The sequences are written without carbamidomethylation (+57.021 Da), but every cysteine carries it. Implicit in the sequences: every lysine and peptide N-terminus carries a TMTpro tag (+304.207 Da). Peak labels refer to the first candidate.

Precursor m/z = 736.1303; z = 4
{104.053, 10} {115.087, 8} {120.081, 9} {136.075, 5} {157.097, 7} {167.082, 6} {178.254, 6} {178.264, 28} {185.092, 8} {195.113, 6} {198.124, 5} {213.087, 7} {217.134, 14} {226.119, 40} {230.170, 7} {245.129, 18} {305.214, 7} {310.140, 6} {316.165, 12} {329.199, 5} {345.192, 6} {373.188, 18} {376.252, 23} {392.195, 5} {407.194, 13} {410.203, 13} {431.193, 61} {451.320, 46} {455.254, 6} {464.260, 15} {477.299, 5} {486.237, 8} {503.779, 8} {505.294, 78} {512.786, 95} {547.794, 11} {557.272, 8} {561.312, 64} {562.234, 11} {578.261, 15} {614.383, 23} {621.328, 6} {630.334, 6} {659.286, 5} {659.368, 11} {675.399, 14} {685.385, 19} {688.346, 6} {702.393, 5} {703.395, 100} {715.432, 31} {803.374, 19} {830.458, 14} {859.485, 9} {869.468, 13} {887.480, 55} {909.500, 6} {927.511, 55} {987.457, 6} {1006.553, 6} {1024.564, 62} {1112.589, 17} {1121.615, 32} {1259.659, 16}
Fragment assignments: 451.320 y1 +K, 614.383 y2 +Y, 715.432 y3 +T, 830.458 y4 +D, 927.511 y5 +P, 464.260 y5²⁺, 1024.564 y6 +P, 512.786 y6²⁺, 1121.615 y7 +P, 561.312 y7²⁺, 376.252 b1 +A, 505.294 b2 +E, 703.395 b4 +PT, 887.480 b6 +PS, 1112.589 b8 +PQ, 1259.659 b9 +F, 909.500 y5-H2O, 455.254 y5-H2O²⁺, 1006.553 y6-H2O, 503.779 y6-H2O²⁺, 685.385 b4-H2O, 869.468 b6-H2O, 477.299 a2, 675.399 a4, 859.485 a6, 157.097 int. PS-CO, 167.082 int. PS-H2O, 185.092 int. PS, 195.113 int. PP, 198.124 int. PQ-CO, 213.087 int. PD, 217.134 int. FP-CO, 226.119 int. PQ, 245.129 int. FP, 310.140 int. PPD, 316.165 int. PFA, 373.188 int. PQF, 392.195 int. FPF, 407.194 int. PPPD, 410.203 int. PSPQ, 431.193 int. PFAD, 557.272 int. PSPQF, 562.234 int. PFADM, 659.286 int. PFADMP, 688.346 int. PQFPFA, 104.053 immonium M, 120.081 immonium F, 136.075 immonium Y, 305.214 intact tag
Proposed peptide: AEPTPSPQFPFADMPPPDTYK
Confidence: 99%
PTMs: only the fixed ones
Precursor mass error: +1.9 ppm
Protein: Titin (Ttn, A2ASS6)
Species: Mus musculus
Observed mass: 2940.492 Da

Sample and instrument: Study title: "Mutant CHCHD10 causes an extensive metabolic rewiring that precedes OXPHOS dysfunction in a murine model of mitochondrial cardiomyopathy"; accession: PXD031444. Material from Mus musculus was analysed. The sample: material: heart. The digest was prepared with trypsin. How were the spectra acquired? On Orbitrap Fusion Lumos, using HCD.